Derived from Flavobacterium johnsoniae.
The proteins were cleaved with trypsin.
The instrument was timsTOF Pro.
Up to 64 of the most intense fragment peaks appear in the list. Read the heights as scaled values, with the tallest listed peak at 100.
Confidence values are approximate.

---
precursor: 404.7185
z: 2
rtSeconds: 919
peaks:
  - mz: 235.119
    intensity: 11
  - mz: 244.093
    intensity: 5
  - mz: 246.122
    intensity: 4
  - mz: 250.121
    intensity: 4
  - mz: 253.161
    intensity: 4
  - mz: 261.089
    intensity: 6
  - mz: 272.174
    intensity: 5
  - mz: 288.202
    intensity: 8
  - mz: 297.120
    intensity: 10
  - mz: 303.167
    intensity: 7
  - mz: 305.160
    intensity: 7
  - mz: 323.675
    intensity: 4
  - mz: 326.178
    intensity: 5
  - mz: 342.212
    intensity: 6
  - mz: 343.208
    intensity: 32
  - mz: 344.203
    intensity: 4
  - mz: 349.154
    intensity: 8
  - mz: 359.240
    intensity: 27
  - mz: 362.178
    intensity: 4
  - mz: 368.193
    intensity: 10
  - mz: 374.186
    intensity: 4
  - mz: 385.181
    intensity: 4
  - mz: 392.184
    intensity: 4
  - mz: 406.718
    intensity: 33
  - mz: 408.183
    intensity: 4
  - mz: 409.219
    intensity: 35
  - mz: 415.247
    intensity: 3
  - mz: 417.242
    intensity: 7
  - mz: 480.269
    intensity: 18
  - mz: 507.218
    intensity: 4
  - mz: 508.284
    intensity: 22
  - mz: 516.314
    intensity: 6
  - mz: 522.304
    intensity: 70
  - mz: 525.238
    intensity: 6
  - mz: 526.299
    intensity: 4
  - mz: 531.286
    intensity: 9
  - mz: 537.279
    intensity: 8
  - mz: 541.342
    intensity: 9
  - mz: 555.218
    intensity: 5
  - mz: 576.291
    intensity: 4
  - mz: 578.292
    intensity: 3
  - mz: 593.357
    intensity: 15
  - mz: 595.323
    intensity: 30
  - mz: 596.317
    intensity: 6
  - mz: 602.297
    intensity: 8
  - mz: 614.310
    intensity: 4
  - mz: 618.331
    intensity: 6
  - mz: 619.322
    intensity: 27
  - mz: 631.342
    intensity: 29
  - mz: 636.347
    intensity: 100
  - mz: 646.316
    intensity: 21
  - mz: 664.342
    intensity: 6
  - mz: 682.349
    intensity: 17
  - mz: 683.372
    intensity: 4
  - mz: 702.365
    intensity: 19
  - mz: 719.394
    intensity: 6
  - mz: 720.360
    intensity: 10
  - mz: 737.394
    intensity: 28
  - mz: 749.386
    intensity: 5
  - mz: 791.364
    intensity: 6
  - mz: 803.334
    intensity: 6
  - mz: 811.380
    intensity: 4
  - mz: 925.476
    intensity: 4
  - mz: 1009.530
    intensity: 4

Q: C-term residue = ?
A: Arginine, symbol R.

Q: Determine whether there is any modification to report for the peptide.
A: No, nothing to report.

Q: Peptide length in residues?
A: Residue count: 7.

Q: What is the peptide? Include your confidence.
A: ATNYALR (confidence 99%)

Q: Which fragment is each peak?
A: 288.202 -> y2+; 342.212 -> y3-NH3+; 359.240 -> y3+; 522.304 -> y4+; 619.322 -> y5-NH3+; 636.347 -> y5+; 737.394 -> y6+
Likely co-fragmented peptide: QSSVSFR [z=2] - 409.219 -> y3+; 508.284 -> y4+; 595.323 -> y5+; 682.349 -> y6+